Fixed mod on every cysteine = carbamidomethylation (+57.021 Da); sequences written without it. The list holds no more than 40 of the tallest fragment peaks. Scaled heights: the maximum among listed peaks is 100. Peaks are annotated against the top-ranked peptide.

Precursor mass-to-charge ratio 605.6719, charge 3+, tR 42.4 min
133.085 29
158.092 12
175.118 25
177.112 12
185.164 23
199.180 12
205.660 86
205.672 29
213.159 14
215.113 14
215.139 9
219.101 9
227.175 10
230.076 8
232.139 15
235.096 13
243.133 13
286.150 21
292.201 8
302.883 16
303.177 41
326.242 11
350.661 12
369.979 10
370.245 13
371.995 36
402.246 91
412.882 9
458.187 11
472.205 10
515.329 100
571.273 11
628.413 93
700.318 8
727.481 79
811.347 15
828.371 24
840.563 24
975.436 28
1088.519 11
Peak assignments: 175.12 y1; 232.14 y2; 303.18 y3; 402.25 y4; 515.33 y5; 628.41 y6; 727.48 y7; 840.56 y8; 243.13 b2; 472.21 b4; 571.27 b5; 700.32 b6; 828.37 b7; 975.44 b8; 1088.52 b9; 158.09 y1-17; 215.11 y2-17; 286.15 y3-17; 811.35 b7-17; 215.14 a2; 185.16 internal-LV-28; 199.18 internal-LL-28; 213.16 internal-LV; 227.18 internal-LL; 230.08 internal-DN; 326.24 internal-LVL; 458.19 internal-EDNV
Call: IEDNVQ[Deamidated]QFLVLLVAGR (confidence 85%); else IEDNVQQ[Deamidated]FLVLLVAGR (confidence 10%)
The fragments leave the site open.
Calculated mass: 1813.9938 Da
Matched intensity: 72%
Bonds covered: 13 of 15
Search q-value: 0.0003
Protein match: Collagen alpha-3(VI) chain (Col6a3, E9PWQ3)
Location: 935-950

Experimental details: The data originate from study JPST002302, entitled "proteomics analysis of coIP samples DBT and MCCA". Species sampled: Mus musculus. Recorded for this sample: treatment: anti-MCCA antibody pull-down. The protease used was trypsin. Fragmentation by HCD; spectra measured on Q Exactive.